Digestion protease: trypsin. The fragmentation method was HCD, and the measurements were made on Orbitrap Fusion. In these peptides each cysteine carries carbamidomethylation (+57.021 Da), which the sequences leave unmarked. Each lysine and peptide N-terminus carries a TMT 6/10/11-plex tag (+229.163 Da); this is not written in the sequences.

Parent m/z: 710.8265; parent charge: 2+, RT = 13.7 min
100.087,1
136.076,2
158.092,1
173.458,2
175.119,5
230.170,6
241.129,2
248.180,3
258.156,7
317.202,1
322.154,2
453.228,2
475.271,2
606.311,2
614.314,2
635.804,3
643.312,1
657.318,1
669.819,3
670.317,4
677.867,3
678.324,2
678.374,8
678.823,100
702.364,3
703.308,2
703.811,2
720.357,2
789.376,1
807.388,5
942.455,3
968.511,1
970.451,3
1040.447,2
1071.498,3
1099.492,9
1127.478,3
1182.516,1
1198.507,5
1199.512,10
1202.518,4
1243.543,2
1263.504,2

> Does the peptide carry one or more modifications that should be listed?
Yes, report oxidation on M9.

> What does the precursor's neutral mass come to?
1419.638 Da; that is (m/z − 1.00728) times 2.

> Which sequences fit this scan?
  SGTMNSYEM[+15.9949]R | 0.99

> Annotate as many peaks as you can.
136.076 (imm. Y) | 158.092 (y1-NH3) | 175.119 (y1) | 230.170 (whole tag) | 258.156 (y2-CH4SO) | 317.202 (b1) | 322.154 (y2) | 475.271 (b3) | 606.311 (b4) | 678.823 (p-CH4SO 2+) | 720.357 (b5) | 789.376 (b6-H2O) | 807.388 (b6) | 942.455 (a7) | 970.451 (b7) | 1040.447 (y9-CH4SO) | 1071.498 (a8) | 1099.492 (b8)

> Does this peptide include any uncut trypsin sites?
No missed sites.

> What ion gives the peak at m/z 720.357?
Ion: b5. m/z: 720.357. Corresponds to the first 5 residues (SGTMN), charge 1+.

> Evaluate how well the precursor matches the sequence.
The theoretical m/z is 710.8235, which gives an error of +4.2 ppm.

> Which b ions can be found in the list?
b1, b3, b4, b5, b6, b7 and b8.